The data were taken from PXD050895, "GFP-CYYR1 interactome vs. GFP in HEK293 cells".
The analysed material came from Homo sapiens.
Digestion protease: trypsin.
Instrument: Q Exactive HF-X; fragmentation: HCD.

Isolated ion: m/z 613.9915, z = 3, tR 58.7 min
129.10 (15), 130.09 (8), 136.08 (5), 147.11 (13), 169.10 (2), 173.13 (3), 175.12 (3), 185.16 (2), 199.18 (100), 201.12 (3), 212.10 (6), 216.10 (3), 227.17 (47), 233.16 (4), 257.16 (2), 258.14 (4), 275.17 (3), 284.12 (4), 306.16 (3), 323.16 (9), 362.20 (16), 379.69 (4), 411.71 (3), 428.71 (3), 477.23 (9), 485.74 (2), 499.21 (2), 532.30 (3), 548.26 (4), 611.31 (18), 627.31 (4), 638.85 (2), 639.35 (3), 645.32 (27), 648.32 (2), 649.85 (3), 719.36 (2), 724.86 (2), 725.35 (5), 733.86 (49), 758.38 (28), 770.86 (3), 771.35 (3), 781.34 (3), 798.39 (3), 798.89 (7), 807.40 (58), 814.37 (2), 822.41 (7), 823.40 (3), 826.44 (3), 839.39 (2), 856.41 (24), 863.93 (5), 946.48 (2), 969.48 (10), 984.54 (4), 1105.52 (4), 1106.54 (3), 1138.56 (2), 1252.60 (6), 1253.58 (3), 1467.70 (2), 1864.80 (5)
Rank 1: LIFPERIDPNPADSQK
Confidence: 0.99
Next best: n/a
PTMs: none | Calculated mass: 1838.9527 Da | Matched intensity: 78% | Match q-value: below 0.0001 | Species: Homo sapiens | Order not shown by the fragments: P4-D8, P9-N10
Peaks accounted for:
- y1-H2O, 129.10
- y1-NH3, 130.09
- y1, 147.11
- internal PA, 169.10
- a2, 199.18
- internal PN, 212.10
- internal SQ, 216.10
- b2, 227.17
- y2-H2O, 257.16
- y2-NH3, 258.14
- y2, 275.17
- internal PAD, 284.12
- y6^2+, 323.16
- y3, 362.20
- y8^2+, 428.71
- y4, 477.23
- internal PADSQ, 499.21
- b9-H2O^2+, 532.30
- y5, 548.26
- internal PERID, 611.31
- y6-H2O, 627.31
- y6, 645.32
- y13-H2O^2+, 724.86
- y13-NH3^2+, 725.35
- y13^2+, 733.86
- y14-H2O^2+, 798.39
- y14-NH3^2+, 798.89
- y14^2+, 807.40
- y8-NH3, 839.39
- y8, 856.41
- y15^2+, 863.93
- b8, 984.54